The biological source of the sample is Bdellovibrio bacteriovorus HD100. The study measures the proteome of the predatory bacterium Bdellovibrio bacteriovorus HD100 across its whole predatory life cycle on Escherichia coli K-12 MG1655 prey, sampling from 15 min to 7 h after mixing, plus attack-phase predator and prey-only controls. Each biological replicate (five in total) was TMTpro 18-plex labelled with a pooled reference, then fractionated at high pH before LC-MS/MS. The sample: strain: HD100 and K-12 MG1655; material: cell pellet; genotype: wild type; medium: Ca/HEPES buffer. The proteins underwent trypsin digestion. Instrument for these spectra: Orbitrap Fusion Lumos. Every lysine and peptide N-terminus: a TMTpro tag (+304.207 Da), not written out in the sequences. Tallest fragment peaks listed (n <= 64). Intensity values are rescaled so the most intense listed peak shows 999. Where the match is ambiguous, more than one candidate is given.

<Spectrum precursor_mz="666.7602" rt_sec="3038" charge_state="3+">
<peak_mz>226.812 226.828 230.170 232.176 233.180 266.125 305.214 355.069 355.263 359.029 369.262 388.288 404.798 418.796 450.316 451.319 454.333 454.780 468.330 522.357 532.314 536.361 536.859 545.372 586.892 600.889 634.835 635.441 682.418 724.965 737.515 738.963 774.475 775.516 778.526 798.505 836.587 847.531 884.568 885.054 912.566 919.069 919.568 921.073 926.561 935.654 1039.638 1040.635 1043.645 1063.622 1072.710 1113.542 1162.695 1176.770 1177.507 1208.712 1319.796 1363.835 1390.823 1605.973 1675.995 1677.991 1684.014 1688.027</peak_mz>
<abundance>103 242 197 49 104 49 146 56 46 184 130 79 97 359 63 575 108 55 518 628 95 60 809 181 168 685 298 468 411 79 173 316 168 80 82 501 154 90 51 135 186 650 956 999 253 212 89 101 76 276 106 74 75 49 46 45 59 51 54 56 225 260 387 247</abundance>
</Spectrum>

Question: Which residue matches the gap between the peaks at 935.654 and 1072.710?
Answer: The gap equals 137.056 and corresponds to histidine (H), which has a residue mass of 137.059.

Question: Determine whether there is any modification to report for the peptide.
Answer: None.

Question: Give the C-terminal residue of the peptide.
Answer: Lysine, symbol K.

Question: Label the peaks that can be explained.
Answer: y1+ 451.319 | y2+ 522.357 | y3+ 635.441 | y4+ 798.505 | y5+ 926.561 | y6+ 1063.622 | y6++ 532.314 | y7+ 1162.695 | b1+ 737.515 | b1++ 369.262 | b2+ 836.587 | b2++ 418.796 | b3+ 935.654 | b3++ 468.330 | b4+ 1072.710 | b4++ 536.859 | b5++ 600.889 | b6+ 1363.835 | b6++ 682.418 | b7++ 738.963 | b8++ 774.475 | int. HQ 266.125 | tag ion 305.214

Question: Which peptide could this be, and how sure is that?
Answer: KVVHQYLAK
Reliability: near certain, 99%